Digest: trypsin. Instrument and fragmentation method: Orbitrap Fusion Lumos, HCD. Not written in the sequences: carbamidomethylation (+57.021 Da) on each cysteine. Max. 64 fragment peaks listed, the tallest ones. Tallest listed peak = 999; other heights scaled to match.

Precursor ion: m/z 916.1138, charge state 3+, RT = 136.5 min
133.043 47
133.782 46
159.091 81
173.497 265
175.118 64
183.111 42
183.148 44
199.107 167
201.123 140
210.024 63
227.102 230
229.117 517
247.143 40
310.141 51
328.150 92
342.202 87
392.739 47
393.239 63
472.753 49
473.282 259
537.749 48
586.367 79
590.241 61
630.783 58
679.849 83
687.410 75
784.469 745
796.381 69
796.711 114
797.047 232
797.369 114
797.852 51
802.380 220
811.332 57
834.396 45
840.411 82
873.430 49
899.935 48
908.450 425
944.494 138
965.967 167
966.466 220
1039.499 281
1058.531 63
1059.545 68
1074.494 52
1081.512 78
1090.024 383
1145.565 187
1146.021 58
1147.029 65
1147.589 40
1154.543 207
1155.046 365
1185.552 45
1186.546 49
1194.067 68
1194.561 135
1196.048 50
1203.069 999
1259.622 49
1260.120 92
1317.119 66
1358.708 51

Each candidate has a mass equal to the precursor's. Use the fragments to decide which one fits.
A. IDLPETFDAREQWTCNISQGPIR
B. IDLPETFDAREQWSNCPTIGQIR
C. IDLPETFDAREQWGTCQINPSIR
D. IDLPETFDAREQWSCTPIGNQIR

B fits best. Matched b and y ions stand at 12 for A, 20 for B, 13 for C and 13 for D.

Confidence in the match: near certain
Peak assignments:
175.118 → y1 +R
473.282 → y4 +GQI
586.367 → y5 +I
687.410 → y6 +T
784.469 → y7 +P
392.739 → y7 2+
944.494 → y8 +C
472.753 → y8 2+
1058.531 → y9 +N
1145.565 → y10 +S
908.450 → y15 2+
965.967 → y16 2+ +D
1039.499 → y17 2+ +F
1090.024 → y18 2+ +T
1154.543 → y19 2+ +E
1203.069 → y20 2+ +P
802.380 → y20 3+
1259.622 → y21 2+ +L
1317.119 → y22 2+ +D
229.117 → b2 +ID
342.202 → b3 +L
899.935 → y15-NH3 2+
1081.512 → y18-NH3 2+
1146.021 → y19-NH3 2+
1194.067 → y20-H2O 2+
1194.561 → y20-NH3 2+
201.123 → a2
199.107 → internal PT
227.102 → internal PE
310.141 → internal PET-H2O
328.150 → internal PET
133.043 → imm(C(cam))
159.091 → imm(W)
966.466 → y16 2+ isotope
1155.046 → y19 2+ isotope
1260.120 → y21 2+ isotope